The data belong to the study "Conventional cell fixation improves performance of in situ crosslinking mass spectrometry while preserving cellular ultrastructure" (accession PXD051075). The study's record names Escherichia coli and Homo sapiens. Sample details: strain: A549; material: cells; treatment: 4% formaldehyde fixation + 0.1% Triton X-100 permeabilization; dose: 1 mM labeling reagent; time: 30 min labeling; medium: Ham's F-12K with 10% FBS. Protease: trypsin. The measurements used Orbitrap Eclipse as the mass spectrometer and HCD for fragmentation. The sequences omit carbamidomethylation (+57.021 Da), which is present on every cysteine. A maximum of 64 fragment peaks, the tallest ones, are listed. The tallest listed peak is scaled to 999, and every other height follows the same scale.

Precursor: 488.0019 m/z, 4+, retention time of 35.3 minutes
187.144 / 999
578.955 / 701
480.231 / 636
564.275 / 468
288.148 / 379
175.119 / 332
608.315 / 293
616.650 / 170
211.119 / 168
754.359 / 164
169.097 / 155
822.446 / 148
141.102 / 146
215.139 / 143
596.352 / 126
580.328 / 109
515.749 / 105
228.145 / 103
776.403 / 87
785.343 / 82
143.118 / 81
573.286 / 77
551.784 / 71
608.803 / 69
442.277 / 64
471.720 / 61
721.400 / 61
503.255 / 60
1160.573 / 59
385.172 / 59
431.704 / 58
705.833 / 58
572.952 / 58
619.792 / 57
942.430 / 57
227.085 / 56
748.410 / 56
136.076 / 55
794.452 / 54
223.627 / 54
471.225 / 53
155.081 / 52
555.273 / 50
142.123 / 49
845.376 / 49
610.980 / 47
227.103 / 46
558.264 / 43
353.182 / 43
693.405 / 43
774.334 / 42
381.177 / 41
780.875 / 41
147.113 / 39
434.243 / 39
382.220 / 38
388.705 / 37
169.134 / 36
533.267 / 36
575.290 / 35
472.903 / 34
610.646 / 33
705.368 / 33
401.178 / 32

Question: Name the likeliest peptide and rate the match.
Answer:
1. TLARPGPEPAPATDERDR (confidence 0.99)

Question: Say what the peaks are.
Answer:
m/z 175.119: y1
m/z 223.627: y3(2+)
m/z 575.290: y4
m/z 288.148: y4(2+)
m/z 431.704: y7(2+)
m/z 480.231: y8(2+)
m/z 515.749: y9(2+)
m/z 564.275: y10(2+)
m/z 705.833: y13(2+)
m/z 754.359: y14(2+)
m/z 555.273: y15(3+)
m/z 578.955: y16(3+)
m/z 616.650: y17(3+)
m/z 215.139: b2
m/z 442.277: b4
m/z 596.352: b6
m/z 693.405: b7
m/z 822.446: b8
m/z 558.264: y4-17
m/z 774.334: y6-17
m/z 845.376: y7-17
m/z 942.430: y8-17
m/z 471.225: y8-18(2+)
m/z 471.720: y8-17(2+)
m/z 619.792: y11-18(2+)
m/z 187.144: a2
m/z 794.452: a8
m/z 141.102: int PA-28
m/z 155.081: int PG
m/z 169.097: int PA
m/z 227.103: int PE
m/z 228.145: int AR
m/z 381.177: int PGPE
m/z 382.220: int ARPG
m/z 385.172: int PATD
m/z 401.178: int DER

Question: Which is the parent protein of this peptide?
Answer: Plectin (PLEC, Q15149, Homo sapiens), residues 162 to 179.

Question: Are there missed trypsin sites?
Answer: 1; cleavage was missed after R16.